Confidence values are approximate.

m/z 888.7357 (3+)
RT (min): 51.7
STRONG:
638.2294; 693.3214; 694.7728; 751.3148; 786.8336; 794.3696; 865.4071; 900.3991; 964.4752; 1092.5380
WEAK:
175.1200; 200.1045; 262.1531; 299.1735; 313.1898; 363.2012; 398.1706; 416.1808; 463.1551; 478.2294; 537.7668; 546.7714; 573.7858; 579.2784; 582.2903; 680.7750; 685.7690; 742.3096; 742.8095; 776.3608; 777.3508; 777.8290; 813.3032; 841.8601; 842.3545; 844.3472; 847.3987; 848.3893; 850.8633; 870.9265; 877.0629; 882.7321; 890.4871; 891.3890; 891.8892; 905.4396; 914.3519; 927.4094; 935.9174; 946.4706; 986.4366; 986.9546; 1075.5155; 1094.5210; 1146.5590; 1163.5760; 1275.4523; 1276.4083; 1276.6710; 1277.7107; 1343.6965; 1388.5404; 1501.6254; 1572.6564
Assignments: 175.1200 is y1 | 200.1045 is internal-AQ | 262.1531 is y2 | 299.1735 is internal-AQV | 313.1898 is internal-LAQ | 363.2012 is y3 | 463.1551 is internal-TMN(+0.98)D | 478.2294 is y4 | 537.7668 is y10-H2O++ | 546.7714 is y10++ | 579.2784 is y5 | 582.2903 is y11++ | 638.2294 is b11++ | 685.7690 is b12-H2O++ | 693.3214 is y6 | 694.7728 is b12++ | 742.3096 is b13-H2O++ | 742.8095 is b13-H2O++ isotope | 751.3148 is b13++ | 776.3608 is y7-H2O | 777.8290 is b14-H2O++ | 786.8336 is b14++ | 794.3696 is y7 | 813.3032 is b7 | 841.8601 is b15-H2O++ | 842.3545 is b15-NH3++ | 847.3987 is y8-H2O | 850.8633 is b15++ | 865.4071 is y8 | 882.7321 is precursor-H2O+++ | 891.3890 is b16-H2O++ | 891.8892 is b16-NH3++ | 900.3991 is b16++ | 914.3519 is b8 | 927.4094 is b17-NH3++ | 935.9174 is b17++ | 946.4706 is y9-H2O | 964.4752 is y9 | 986.4366 is b18++ | 1075.5155 is y10-NH3 | 1092.5380 is y10 | 1163.5760 is y11 | 1275.4523 is b11 | 1388.5404 is b12 | 1501.6254 is b13 | 1572.6564 is b14
Peptide call: NHEESSETMN(+0.98)DLLAQVATNTDTSR
Posterior probability: 95%
Other possibilities: none close
Elemental formula: C105H170N32O47S
Precursor mass error: +8.8 ppm
Matched intensity: 87%
From protein: AP-1 complex subunit gamma-like 2 (AP1G2, O75843)
Organism: Homo sapiens
Measured neutral mass: 2663.185 Da

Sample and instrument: The origin of the sample is Homo sapiens. Enzyme used for proteolysis: trypsin. Fragmented by HCD.